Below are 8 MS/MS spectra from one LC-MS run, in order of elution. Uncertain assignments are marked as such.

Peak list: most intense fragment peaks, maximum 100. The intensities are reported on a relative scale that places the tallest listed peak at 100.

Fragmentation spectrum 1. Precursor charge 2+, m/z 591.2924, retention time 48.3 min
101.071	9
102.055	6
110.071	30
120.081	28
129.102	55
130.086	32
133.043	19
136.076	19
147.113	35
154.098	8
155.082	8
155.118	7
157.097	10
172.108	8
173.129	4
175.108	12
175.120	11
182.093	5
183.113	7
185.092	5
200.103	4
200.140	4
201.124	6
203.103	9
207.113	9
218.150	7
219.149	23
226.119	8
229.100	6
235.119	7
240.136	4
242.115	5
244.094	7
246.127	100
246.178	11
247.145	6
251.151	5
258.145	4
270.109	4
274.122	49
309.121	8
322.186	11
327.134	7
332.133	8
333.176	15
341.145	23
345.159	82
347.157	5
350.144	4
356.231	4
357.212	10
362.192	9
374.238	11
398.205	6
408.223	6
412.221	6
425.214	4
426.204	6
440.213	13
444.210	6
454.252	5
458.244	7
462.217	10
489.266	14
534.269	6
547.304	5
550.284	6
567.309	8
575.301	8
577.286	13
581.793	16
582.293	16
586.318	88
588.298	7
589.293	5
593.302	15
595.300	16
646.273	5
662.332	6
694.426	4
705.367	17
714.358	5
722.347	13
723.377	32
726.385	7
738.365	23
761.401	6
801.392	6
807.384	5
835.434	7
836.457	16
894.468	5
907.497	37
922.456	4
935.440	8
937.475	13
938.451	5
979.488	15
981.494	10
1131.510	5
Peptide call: TTGSLEGQNFK
Estimated confidence: 0.95
Other possibilities: none
Fragment assignments:
mz,ion
147.113,y1 +K
408.223,y3 +NF
593.302,y5 +GQ
722.347,y6 +E
835.434,y7 +L
922.456,y8 +S
979.488,y9 +G
203.103,b2 +TT
347.157,b4 +GS
589.293,b6 +LE
129.102,y1-H2O
130.086,y1-NH3
185.092,b2-H2O
242.115,b3-H2O
175.108,a2
582.293,precursor-H2O^2
101.071,imm. Q
102.055,imm. E
120.081,imm. F

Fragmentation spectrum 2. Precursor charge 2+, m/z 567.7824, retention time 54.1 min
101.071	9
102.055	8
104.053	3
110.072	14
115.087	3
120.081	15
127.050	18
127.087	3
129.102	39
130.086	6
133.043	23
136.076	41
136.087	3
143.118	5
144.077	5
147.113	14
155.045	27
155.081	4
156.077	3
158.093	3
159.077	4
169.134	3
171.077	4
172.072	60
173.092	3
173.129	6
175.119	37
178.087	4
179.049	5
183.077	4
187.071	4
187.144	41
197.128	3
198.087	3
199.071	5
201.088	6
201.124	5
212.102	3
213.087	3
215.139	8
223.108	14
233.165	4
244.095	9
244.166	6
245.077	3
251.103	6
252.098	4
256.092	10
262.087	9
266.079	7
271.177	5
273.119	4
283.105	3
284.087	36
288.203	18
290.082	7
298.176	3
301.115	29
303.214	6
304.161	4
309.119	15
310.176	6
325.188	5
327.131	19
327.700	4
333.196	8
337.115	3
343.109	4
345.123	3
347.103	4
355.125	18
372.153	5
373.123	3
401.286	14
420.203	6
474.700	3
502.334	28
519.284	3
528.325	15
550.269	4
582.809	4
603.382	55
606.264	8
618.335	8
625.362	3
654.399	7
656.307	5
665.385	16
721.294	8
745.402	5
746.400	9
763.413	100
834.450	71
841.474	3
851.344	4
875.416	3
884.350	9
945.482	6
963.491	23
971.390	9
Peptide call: GNEAC[Propionamide]STILR
Estimated confidence: 0.75
Other possibilities: none
Fragment assignments:
mz,ion
175.119,y1 +R
288.203,y2 +L
401.286,y3 +I
502.334,y4 +T
763.413,y6 +C[Propionamide]S
834.450,y7 +A
963.491,y8 +E
172.072,b2 +GN
301.115,b3 +E
372.153,b4 +A
158.093,y1-NH3
271.177,y2-NH3
745.402,y6-H2O
945.482,y8-H2O
155.045,b2-NH3
283.105,b3-H2O
284.087,b3-NH3
355.125,b4-NH3
144.077,a2
273.119,a3
173.092,internal-EA-CO
183.077,internal-EA-H2O
187.144,internal-TI-CO
197.128,internal-TI-H2O
201.088,internal-EA
215.139,internal-TI
244.095,internal-NE
262.087,internal-C[Propionamide]S
102.055,imm. E

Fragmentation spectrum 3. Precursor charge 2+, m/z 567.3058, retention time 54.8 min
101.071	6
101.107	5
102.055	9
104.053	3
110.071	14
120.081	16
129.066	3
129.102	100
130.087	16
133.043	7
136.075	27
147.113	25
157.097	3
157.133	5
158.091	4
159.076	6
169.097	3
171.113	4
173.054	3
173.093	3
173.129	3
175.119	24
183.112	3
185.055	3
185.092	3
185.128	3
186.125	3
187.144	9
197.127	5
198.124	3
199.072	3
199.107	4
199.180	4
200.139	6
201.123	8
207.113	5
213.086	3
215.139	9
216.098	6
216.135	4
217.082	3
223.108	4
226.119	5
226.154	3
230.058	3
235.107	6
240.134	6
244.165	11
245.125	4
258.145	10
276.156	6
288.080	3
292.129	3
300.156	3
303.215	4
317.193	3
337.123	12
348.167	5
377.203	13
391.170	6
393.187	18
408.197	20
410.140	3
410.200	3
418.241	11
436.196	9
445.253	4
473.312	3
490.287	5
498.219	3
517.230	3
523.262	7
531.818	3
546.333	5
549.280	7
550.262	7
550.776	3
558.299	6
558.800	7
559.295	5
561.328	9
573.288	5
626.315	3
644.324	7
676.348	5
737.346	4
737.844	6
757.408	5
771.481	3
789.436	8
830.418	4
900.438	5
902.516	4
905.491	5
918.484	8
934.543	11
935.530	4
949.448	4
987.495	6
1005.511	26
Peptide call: [Carbamyl]-IATEVSLTEK
Estimated confidence: 0.70
Other possibilities: KEADSILETK (confidence 0.10)
More than one sequence is compatible with the scan.
Fragment assignments, assuming the first:
mz,ion
147.113,y1 +K
276.156,y2 +E
377.203,y3 +T
490.287,y4 +L
157.097,b1 +[Carbamyl]-I
644.324,b6
757.408,b7 +L
987.495,b9 +TE
130.087,y1-NH3
258.145,y2-H2O
626.315,b6-H2O
129.102,a1
200.139,a2
558.299,precursor-H2O^2
101.107,imm. K
102.055,imm. E
558.800,precursor-H2O^2 isotope

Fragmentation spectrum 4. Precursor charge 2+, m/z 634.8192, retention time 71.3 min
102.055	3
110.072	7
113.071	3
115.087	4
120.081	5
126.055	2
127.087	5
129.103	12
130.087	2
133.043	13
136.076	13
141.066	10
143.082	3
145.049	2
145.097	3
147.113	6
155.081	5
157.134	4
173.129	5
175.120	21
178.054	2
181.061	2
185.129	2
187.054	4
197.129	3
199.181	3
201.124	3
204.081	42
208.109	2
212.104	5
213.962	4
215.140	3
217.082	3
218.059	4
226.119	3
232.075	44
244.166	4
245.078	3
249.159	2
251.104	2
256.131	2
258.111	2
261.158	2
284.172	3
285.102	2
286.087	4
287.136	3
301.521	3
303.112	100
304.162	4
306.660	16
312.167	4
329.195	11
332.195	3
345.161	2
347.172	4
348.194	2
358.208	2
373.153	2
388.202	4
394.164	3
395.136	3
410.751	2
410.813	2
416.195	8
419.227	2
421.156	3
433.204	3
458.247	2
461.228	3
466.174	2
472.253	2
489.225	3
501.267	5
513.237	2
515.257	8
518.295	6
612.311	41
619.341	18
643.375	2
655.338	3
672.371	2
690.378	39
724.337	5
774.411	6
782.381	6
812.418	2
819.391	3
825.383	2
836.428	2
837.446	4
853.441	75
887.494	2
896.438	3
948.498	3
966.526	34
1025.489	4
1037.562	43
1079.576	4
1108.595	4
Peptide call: GPM[Oxidation]ALFYNNPK with an M+1 precursor
Estimated confidence: 0.35
Other possibilities: none
Fragment assignments:
mz,ion
147.113,y1 +K
244.166,y2 +P
358.208,y3 +N
472.253,y4 +N
782.381,y6 +FY
155.081,b2 +GP
373.153,b4 +M[Oxidation]A
129.103,y1-H2O
130.087,y1-NH3
127.087,a2
345.161,a4
120.081,imm. F
136.076,imm. Y

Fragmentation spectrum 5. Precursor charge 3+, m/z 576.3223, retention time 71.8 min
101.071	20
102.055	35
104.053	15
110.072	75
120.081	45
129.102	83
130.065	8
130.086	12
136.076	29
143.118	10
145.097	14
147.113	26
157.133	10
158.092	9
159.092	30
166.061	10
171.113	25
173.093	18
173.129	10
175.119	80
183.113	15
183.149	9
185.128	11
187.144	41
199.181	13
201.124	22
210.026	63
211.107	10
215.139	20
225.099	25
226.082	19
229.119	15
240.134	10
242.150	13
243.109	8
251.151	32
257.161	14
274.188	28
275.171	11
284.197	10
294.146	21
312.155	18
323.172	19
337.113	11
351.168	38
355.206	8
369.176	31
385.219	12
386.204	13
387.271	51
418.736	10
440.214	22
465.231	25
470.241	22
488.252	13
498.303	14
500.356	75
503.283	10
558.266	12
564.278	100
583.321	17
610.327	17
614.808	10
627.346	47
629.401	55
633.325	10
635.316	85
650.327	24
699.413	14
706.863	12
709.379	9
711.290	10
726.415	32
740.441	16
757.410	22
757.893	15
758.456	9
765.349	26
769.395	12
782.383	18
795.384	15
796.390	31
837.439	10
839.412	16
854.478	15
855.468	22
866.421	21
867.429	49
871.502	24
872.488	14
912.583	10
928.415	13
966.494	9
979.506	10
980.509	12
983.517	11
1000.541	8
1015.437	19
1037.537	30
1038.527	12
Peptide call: KQQLEVENQELLVR with an M+1 precursor
Estimated confidence: 0.99
Other possibilities: none
Fragment assignments:
mz,ion
175.119,y1 +R
274.188,y2 +V
387.271,y3 +L
500.356,y4 +L
629.401,y5 +E
871.502,y7 +NQ
1000.541,y8 +E
257.161,b2 +KQ
385.219,b3 +Q
498.303,b4 +L
627.346,b5 +E
726.415,b6 +V
158.092,y1-NH3
854.478,y7-NH3
983.517,y8-NH3
240.134,b2-NH3
120.081,b2-H2O^2
837.439,b7-H2O
101.071,imm. Q
102.055,imm. E

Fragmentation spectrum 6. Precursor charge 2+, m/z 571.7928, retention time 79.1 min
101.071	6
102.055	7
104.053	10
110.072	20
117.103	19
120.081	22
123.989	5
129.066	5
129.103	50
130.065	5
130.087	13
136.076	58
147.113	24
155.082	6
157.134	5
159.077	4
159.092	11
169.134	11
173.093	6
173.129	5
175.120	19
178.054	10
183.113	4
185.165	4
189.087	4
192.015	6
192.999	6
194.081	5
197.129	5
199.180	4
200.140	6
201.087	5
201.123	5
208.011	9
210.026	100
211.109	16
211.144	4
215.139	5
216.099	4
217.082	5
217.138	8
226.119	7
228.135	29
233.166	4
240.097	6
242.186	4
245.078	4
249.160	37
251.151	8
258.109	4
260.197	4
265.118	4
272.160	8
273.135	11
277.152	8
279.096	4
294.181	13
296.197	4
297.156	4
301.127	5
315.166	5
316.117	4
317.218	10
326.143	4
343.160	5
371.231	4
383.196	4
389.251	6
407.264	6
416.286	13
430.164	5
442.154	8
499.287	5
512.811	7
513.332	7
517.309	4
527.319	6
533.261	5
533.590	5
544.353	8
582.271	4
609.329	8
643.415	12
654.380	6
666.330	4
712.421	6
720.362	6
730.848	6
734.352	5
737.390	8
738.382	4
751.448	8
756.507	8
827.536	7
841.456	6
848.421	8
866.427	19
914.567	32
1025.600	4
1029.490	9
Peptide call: LYEQSDIFK
Estimated confidence: 0.99
Other possibilities: none
Fragment assignments:
mz,ion
147.113,y1 +K
294.181,y2 +F
407.264,y3 +I
609.329,y5 +SD
737.390,y6 +Q
866.427,y7 +E
1029.490,y8 +Y
277.152,b2 +LY
129.103,y1-H2O
130.087,y1-NH3
720.362,y6-NH3
848.421,y7-H2O
249.160,a2
101.071,imm. Q
102.055,imm. E
120.081,imm. F
136.076,imm. Y

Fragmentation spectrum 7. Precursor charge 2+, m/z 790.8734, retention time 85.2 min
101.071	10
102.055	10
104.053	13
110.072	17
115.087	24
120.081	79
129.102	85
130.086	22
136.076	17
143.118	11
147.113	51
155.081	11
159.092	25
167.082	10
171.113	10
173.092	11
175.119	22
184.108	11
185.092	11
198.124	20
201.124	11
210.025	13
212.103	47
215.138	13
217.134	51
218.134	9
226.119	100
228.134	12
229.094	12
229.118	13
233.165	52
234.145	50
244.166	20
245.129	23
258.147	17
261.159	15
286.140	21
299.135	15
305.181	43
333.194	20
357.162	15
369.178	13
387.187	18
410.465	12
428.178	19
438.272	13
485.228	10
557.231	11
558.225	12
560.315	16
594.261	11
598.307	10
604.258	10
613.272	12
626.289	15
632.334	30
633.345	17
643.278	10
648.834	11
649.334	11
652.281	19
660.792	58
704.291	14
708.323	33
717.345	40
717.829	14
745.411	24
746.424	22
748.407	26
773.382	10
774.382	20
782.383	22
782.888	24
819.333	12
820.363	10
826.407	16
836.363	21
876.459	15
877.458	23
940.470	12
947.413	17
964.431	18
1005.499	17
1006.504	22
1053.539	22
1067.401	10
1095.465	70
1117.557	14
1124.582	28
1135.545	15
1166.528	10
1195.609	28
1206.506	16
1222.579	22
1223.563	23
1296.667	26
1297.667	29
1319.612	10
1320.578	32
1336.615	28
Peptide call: FPNSEEMINNVASK with an M+1 precursor
Estimated confidence: 0.95
Other possibilities: FPN[Deamidated]SEEMINNVASK (confidence 0.05)
A deamidated peptide is hard to tell from a heavier isotope of the unmodified one.
Fragment assignments, assuming the first:
mz,ion
147.113,y1 +K
234.145,y2 +S
305.181,y3 +A
632.334,y6 +NNV
745.411,y7 +I
876.459,y8 +M
1005.499,y9 +E
245.129,b2 +FP
704.291,b6
129.102,y1-H2O
130.086,y1-NH3
708.323,y13-NH3^2
557.231,b5-H2O
558.225,b5-NH3
217.134,a2
258.147,internal-VAS
299.135,internal-PNS
428.178,internal-PNSE
102.055,imm. E
104.053,imm. M
120.081,imm. F
877.458,y8 isotope
1006.504,y9 isotope

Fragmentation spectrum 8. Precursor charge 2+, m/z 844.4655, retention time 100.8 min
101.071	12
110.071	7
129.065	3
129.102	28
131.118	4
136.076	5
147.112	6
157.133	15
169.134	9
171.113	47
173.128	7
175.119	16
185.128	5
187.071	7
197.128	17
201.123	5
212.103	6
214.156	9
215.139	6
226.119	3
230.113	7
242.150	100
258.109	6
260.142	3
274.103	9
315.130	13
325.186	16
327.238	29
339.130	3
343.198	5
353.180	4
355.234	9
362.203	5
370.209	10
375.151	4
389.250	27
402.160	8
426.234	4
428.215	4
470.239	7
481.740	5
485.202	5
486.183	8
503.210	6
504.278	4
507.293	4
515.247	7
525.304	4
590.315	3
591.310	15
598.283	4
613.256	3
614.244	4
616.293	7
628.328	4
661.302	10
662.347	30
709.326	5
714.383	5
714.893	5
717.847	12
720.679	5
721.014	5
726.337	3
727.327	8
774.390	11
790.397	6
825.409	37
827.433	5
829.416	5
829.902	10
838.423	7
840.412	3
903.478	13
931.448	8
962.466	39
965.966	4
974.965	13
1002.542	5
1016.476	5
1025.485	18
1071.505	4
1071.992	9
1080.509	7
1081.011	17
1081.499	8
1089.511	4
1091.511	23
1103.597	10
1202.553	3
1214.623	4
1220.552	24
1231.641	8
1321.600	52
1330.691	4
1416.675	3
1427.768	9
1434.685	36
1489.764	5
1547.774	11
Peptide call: MKPVQTVLEALDSQK with an M+1 precursor
Estimated confidence: 0.85
Other possibilities: none
Fragment assignments:
mz,ion
147.112,y1 +K
362.203,y3 +SQ
590.315,y5 +LD
790.397,y7 +EA
903.478,y8 +L
1002.542,y9 +V
1103.597,y10 +T
1231.641,y11 +Q
1427.768,y13 +PV
714.383,y13^2
260.142,b2 +MK
129.102,y1-H2O
1214.623,y11-NH3
101.071,imm. Q

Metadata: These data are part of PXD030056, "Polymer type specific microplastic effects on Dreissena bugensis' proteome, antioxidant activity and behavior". The sample comes from Dreissena rostriformis bugensis. Protease for the digest: trypsin. The instrument in this experiment was Q Exactive HF-X.